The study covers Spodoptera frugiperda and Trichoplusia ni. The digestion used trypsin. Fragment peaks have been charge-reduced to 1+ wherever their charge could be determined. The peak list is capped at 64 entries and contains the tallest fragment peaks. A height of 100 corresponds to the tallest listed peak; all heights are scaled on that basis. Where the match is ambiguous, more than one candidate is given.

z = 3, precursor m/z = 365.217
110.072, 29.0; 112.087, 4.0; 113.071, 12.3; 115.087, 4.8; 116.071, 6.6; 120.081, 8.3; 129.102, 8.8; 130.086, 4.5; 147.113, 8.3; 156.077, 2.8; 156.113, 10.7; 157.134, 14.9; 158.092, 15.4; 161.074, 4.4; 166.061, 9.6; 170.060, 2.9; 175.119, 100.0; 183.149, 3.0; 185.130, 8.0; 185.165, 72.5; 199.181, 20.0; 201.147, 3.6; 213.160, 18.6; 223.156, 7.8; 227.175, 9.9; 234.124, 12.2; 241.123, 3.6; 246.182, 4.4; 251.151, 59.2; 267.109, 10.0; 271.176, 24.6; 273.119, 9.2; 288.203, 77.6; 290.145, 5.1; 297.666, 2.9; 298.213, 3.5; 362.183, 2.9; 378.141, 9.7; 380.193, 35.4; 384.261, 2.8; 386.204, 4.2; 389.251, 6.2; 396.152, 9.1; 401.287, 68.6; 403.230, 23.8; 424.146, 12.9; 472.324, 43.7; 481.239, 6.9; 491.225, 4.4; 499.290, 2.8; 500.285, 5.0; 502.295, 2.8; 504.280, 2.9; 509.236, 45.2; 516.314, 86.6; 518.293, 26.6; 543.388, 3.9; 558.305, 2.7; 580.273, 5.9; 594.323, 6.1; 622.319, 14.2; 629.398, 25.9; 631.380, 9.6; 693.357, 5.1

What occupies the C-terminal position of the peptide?
Residue: arginine (R).

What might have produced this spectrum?
1) LHEELAILR [99%]

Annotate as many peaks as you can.
immonium H = 110.072, immonium R-17 = 112.087, int. LA-28 = 157.134, y1-17 = 158.092, y1 = 175.119, int. LA = 185.130, int. IL-28 = 199.181, y3^2 = 201.147, a2 = 223.156, int. IL = 227.175, b2 = 251.151, int. HE = 267.109, y2-17 = 271.176, y2 = 288.203, int. LAI = 298.213, b3-18 = 362.183, int. HEE-18 = 378.141, b3 = 380.193, y3-17 = 384.261, int. HEE = 396.152, y3 = 401.287, y4 = 472.324, a4 = 481.239, b4-18 = 491.225, b4 = 509.236, a5 = 594.323, b5 = 622.319, b6 = 693.357

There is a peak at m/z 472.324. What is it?
m/z 472.324 is assigned as y4, that is, the last 4 residues (AILR), charge 1+.

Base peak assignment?
What appears at m/z 175.119 is y1, namely the last residue (R), charge 1+.

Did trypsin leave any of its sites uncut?
None present.